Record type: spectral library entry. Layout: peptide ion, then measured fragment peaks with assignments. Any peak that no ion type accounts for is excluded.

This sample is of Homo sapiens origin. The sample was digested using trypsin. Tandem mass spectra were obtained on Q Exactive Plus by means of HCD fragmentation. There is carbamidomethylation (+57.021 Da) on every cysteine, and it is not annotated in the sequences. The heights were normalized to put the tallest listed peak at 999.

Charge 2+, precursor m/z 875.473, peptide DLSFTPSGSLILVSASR
120.081 335 F immonium
175.119 184 y(1)
201.123 200 a(2)
207.113 81 int(SF-CO)
229.118 166 b(2)
235.106 92 int(SF)
262.151 259 y(2)
298.140 269 b(3)-H2O
316.150 136 b(3)
318.145 76 int(SFT-H2O)
336.156 108 int(SFT)
420.219 143 y(4)
445.207 85 b(4)-H2O
519.287 59 y(5)
564.264 43 b(5)
593.843 97 y(12)++
632.376 150 y(6)
745.451 66 y(7)
1002.597 94 y(10)
1089.633 104 y(11)
1168.659 49 y(12)-H2O
1186.679 999 y(12)
1287.726 151 y(13)
Probability: 99%